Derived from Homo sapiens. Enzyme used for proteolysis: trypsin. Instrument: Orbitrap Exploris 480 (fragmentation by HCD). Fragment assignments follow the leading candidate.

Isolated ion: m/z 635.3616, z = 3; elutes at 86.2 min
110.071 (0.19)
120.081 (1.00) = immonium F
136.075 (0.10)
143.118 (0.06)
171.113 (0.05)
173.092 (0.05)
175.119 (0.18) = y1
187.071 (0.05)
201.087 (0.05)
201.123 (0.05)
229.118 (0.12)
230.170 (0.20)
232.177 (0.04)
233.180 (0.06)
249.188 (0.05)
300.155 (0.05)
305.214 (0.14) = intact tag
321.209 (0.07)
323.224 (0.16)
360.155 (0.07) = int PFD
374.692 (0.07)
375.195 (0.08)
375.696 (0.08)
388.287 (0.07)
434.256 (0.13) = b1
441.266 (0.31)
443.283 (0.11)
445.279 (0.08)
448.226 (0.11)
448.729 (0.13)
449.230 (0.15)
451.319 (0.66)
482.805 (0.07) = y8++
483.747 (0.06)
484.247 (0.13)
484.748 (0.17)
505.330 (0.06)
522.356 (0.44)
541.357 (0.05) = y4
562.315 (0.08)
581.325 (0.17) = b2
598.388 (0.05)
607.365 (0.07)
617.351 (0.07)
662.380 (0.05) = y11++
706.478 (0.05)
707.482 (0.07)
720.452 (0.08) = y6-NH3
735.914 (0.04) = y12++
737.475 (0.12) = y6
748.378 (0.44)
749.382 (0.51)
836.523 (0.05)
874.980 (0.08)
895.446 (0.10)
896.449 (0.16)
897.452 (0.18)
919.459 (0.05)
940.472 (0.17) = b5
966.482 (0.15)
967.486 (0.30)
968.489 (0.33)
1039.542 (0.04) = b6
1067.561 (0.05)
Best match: [TMTpro]-EFPFDVQPVPLRR [confident]
Theoretical neutral mass: 1903.0641 Da; Precursor mass error: -0.6 ppm; Explained intensity: 25%; Backbone bonds with an ion: 7 of 12; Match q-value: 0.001; Protein match: Axin interactor, dorsalization-associated protein (AIDA, Q96BJ3); Protein positions: 107-119; Taxon: Homo sapiens